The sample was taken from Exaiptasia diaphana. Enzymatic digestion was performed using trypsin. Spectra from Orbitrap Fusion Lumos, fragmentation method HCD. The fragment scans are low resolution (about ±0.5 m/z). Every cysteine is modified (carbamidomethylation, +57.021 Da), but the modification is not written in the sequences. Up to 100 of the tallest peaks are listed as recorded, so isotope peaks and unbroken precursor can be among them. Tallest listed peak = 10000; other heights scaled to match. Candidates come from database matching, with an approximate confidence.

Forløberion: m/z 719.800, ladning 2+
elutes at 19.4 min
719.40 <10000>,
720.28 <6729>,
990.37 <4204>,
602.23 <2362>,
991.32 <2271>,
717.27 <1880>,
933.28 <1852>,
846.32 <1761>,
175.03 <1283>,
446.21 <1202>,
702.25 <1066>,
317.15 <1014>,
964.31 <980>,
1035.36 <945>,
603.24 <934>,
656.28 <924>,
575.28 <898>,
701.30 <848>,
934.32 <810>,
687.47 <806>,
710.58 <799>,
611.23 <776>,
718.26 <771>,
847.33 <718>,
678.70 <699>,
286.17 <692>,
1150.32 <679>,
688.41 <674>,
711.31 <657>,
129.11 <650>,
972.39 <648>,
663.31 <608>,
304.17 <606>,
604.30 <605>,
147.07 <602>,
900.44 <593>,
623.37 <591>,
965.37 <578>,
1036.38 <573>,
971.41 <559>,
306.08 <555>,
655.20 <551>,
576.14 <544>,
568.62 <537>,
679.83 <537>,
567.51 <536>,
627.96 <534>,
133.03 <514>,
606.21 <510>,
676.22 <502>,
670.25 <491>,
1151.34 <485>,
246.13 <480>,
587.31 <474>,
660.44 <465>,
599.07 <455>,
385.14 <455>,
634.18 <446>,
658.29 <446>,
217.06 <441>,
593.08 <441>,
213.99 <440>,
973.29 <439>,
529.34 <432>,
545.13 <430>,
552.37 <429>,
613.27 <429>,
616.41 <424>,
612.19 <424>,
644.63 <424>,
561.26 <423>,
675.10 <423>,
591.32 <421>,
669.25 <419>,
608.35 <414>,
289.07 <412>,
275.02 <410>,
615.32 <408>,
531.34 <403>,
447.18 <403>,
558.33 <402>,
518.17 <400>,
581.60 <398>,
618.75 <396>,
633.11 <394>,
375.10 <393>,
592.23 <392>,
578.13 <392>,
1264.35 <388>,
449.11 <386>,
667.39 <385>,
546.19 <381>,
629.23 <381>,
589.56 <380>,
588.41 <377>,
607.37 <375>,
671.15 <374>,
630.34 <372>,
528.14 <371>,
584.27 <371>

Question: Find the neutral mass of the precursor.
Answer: The neutral mass is 1437.585 Da, from (m/z − 1.00728) × 2.

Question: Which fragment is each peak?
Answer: 246.13 [y2 +AR], 317.15 [y3 +A], 446.21 [y4 +E], 545.13 [y5 +V], 602.23 [y6 +G], 717.27 [y7 +D], 846.32 [y8 +E], 933.28 [y9 +S], 990.37 [y10 +G], 1150.32 [y11 +C], 676.22 [y14++ +SGG], 289.07 [b4], 449.11 [b5 +C], 593.08 [b7 +GS], 584.27 [y6-H2O], 972.39 [y10-H2O], 213.99 [b3-H2O], 147.07 [a2], 175.03 [b2 or y1], 447.18 [y4 isotope], 603.24 [y6 isotope], 718.26 [y7 isotope], 847.33 [y8 isotope], 934.32 [y9 isotope], 991.32 [y10 isotope], 1151.34 [y11 isotope]

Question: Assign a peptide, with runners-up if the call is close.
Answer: SSGGCGSEDGVEAAR
Probability correct: 0.99

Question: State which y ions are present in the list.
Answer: y2, y3, y4, y5, y6, y7, y8, y9, y10, y11 and y14.